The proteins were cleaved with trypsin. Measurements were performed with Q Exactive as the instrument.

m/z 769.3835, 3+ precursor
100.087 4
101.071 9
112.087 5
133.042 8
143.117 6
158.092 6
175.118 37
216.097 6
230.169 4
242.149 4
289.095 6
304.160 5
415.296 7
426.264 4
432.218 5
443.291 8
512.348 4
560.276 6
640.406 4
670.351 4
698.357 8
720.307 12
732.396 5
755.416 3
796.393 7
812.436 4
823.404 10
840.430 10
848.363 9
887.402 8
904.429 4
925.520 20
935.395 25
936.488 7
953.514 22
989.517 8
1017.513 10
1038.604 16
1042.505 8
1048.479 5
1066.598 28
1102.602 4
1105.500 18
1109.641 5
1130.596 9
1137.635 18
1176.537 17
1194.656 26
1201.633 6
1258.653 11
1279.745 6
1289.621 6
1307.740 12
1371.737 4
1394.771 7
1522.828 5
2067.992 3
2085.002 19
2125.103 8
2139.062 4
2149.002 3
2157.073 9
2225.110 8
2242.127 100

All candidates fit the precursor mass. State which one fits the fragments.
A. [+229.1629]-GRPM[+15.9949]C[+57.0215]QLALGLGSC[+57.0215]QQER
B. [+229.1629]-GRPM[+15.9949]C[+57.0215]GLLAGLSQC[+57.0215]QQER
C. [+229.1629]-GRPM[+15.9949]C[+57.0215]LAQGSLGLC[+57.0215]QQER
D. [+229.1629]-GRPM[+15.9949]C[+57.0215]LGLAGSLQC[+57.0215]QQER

The answer is B. The counts of b and y ions that match are 6 for A, 18 for B, 6 for C and 15 for D.

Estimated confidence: very high, 99%
Fragment ions: y1 = 175.118; y2 = 304.160; y3 = 432.218; y4 = 560.276; y5 = 720.307; y6 = 848.363; y7 = 935.395; y8 = 1048.479; y9 = 1105.500; y10 = 1176.537; y11 = 1289.621; b2 = 443.291; b6 = 904.429; b7 = 1017.513; b8 = 1130.596; b9 = 1201.633; b10 = 1258.653; b11 = 1371.737; y1-NH3 = 158.092; b2-NH3 = 426.264; b4-NH3 = 670.351; b6-CH4SO = 840.430; b6-NH3 = 887.402; b7-CH4SO = 953.514; b8-CH4SO = 1066.598; b9-CH4SO = 1137.635; b10-CH4SO = 1194.656; b11-CH4SO = 1307.740; b12-CH4SO = 1394.771; b13-CH4SO = 1522.828; a2 = 415.296; a3 = 512.348; a7 = 989.517; a8 = 1102.602; internal LAG = 242.149; imm. Q = 101.071; imm. R-NH3 = 112.087; imm. C(cam) = 133.042; intact tag = 230.169